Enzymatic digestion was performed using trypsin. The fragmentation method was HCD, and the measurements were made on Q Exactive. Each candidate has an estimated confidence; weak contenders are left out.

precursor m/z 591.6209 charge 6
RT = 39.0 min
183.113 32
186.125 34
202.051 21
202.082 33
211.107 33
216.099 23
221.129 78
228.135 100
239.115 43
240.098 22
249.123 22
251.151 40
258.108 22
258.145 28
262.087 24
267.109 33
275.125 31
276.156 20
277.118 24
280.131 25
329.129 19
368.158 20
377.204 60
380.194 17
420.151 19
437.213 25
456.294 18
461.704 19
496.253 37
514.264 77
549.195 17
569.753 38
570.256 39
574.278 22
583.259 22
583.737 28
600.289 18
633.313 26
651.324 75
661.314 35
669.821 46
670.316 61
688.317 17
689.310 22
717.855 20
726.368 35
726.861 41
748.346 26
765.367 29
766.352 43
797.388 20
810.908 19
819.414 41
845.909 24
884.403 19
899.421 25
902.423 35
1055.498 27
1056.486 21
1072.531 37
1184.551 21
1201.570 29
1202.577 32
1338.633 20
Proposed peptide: LNVQK[Carbamidomethyl]SNWEAGNTFTC[Carbamidomethyl]SVLHEGLHNHHTEK 25%; LNVQKSNWE[Carbamidomethyl]AGNTFTC[Carbamidomethyl]SVLHEGLHNHHTEK 5%; none of these 70%
Too few site-determining ions to place the modification firmly.
Measured neutral mass: 3543.682 Da
Fragment matches (best match): b2 228.14, y4 514.26, y5 651.32, y3 377.20, y11^2+ 669.82, HT internal 239.12, y14^2+ 819.41, LH internal 251.15, y4-H2O 496.25, y9 1072.53, y12^2+ 726.37, y7 902.42, HE internal 267.11, SN internal 202.08, b2-NH3 211.11, y10 isotope 1202.58, HH internal 275.13, y6 765.37, y10 1201.57, y2-H2O 258.15, y9-NH3 1055.50, y5-H2O 633.31, y6-NH3 748.35, LHEG internal 437.21, y15^2+ 899.42, TC[Carbamidomethyl] internal 262.09, NT internal 216.10, EAG internal 258.11, y4-NH3^2+ 249.12, EAG-H2O internal 240.10, y10-NH3 1184.55, HTE internal 368.16, y11 1338.63, y12-NH3^2+ 717.86, y2 276.16, LHE internal 380.19